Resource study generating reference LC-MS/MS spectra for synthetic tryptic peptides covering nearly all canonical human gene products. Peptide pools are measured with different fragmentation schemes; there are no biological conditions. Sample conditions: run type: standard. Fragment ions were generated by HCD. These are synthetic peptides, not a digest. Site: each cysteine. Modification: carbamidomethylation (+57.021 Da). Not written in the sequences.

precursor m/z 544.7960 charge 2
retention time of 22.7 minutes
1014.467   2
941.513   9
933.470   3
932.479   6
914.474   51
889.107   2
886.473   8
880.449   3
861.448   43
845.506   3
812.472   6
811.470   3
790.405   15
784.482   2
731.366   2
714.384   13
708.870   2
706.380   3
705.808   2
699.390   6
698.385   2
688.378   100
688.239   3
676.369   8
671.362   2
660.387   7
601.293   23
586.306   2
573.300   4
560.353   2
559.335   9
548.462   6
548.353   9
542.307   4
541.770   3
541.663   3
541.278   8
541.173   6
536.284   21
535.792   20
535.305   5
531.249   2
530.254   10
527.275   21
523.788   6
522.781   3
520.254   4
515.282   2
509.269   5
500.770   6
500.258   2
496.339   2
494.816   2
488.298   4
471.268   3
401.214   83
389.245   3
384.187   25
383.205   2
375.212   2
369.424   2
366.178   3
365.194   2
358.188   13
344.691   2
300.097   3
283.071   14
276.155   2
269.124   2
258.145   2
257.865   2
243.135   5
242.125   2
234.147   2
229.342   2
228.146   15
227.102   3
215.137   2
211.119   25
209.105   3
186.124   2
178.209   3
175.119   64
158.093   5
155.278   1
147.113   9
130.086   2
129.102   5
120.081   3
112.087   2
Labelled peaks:
- 175.119: y1 +R
- 401.214: y3 +PE
- 530.254: y4 +E
- 601.293: y5 +A
- 714.384: y6 +L
- 861.448: y7 +F
- 228.146: b2 +AR
- 375.212: b3 +F
- 488.298: b4 +L
- 559.335: b5 +A
- 688.378: b6 +E
- 344.691: b6^2
- 914.474: b8 +PE
- 158.093: y1-NH3
- 383.205: y3-H2O
- 384.187: y3-NH3
- 500.770: y8-NH3^2
- 211.119: b2-NH3
- 358.188: b3-NH3
- 471.268: b4-NH3
- 542.307: b5-NH3
- 660.387: a6
- 886.473: a8
- 535.792: parent-H2O^2
- 536.284: parent-NH3^2
- 227.102: EP internal
- 112.087: imm. R-NH3
- 120.081: imm. F
Proposed sequence: ARFLAEPER, 0.99
Precursor error: +0.0 ppm
Explained intensity: 69%
Backbone bonds with an ion: 6 of 8
Precursor neutral mass: 1087.577 Da
Residues the ladder does not order: A1-R2, P7-E8